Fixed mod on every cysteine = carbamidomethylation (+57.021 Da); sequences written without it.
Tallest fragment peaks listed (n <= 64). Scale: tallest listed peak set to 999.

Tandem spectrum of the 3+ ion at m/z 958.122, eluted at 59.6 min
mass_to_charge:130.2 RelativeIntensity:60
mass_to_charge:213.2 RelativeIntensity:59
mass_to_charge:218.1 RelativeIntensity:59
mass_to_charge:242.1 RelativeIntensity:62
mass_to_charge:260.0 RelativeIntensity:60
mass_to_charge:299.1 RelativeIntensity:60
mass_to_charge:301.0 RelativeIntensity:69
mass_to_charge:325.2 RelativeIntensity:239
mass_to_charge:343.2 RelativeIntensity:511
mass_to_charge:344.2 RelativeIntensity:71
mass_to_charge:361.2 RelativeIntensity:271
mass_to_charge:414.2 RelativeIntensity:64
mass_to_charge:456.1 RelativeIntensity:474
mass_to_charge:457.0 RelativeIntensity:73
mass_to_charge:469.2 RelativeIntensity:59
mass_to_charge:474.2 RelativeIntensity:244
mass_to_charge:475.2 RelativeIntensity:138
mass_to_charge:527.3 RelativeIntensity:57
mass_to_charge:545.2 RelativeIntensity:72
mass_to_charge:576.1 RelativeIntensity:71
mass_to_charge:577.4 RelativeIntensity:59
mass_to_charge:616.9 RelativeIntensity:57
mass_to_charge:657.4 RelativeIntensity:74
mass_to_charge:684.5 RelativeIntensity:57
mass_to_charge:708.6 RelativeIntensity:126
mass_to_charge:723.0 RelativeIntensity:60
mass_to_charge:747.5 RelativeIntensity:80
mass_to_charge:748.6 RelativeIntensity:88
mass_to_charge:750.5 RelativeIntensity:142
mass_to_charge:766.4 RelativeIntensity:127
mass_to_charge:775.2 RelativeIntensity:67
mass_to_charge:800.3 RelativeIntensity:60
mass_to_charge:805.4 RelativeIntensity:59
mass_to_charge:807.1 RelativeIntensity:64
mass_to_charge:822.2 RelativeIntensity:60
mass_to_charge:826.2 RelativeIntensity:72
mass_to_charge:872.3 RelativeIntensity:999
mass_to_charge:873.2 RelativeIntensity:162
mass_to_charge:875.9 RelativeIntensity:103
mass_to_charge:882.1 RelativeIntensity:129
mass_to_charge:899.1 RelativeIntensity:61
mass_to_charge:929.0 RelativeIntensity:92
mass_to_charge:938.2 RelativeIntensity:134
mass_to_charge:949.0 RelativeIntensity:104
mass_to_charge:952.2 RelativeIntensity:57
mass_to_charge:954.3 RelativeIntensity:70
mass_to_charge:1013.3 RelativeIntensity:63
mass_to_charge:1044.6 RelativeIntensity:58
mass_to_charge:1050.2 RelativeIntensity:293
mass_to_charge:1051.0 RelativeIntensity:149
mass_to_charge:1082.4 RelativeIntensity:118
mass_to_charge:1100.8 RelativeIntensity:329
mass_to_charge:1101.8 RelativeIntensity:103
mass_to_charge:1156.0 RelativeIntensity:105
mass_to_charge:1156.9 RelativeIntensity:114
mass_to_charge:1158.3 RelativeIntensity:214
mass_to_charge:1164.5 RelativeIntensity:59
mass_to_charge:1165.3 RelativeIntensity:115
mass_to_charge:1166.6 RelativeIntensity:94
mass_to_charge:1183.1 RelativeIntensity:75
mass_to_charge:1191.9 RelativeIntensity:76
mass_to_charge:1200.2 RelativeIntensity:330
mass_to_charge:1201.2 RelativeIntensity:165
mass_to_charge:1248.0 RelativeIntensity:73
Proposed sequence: [Carbamyl]-DTTIAQTGEGIPDDSGRPVQVDETEAK
Confidence: 0.35
Fragment annotation:
y(1)-NH3	130.2
y(2)	218.1
b(2)-H2O	242.1
b(2)	260.0
b(3)-H2O	343.2
b(3)	361.2
b(4)-H2O	456.1
b(4)-H2O isotope	457.0
b(4)	474.2
b(5)-H2O	527.3
b(5)	545.2
y(5)	577.4
y(13)^2	708.6
y(16)^2	872.3
y(17)^2	929.0
y(20)^2	1050.2
b(21)-H2O^2 or b(21)-NH3^2	1082.4
y(21)^2	1100.8
y(22)-NH3^2 or y(22)-H2O^2	1156.0
y(22)^2	1164.5
y(23)^2	1200.2

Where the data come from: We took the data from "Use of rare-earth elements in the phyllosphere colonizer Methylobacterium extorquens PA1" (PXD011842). The sample originates from Methylorubrum extorquens PA1. Recorded for this sample: strain: PA1; material: bacterial cells; setting: in planta (Arabidopsis thaliana phyllosphere). Proteins were proteolysed with trypsin. Which instrument and fragmentation? Orbitrap Fusion and HCD. Fragments were measured at unit resolution, so match them within 0.5 m/z.